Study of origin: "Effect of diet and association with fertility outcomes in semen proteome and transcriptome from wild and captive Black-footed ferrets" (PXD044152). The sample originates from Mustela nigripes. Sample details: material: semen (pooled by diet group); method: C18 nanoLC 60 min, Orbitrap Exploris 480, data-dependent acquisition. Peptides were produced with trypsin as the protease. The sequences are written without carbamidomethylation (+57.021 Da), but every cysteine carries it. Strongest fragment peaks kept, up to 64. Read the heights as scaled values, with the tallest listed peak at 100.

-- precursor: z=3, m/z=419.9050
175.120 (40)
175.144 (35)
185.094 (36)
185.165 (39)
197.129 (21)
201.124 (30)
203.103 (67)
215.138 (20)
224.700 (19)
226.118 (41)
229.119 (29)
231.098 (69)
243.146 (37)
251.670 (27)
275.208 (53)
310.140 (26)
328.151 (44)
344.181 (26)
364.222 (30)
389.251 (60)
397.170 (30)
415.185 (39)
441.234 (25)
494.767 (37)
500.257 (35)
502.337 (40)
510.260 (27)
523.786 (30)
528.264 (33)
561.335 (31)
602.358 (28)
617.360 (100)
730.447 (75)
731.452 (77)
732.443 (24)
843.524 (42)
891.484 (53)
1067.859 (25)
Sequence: SPTELLDINKK (prob. 99%)
Modifications: none
Monoisotopic mass: 1256.6976 Da
Error: -3.5 ppm
Share of listed intensity explained: 46%
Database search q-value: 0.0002
Observed mass: 1256.693 Da
Order not fixed by the main ion series: S1-P2, T3-E4
Identified fragments: y5 at 617.36, y6 at 730.45, y3 at 389.25, y2 at 275.21, int(PTE) at 328.15, y7 at 843.52, y4 at 502.34, b4 at 415.19, b2 at 185.09, b5 at 528.26, b4-H2O at 397.17, b5-H2O at 510.26, y4++ at 251.67, int(TEL) at 344.18, int(PTE-H2O) at 310.14, int(PTEL) at 441.23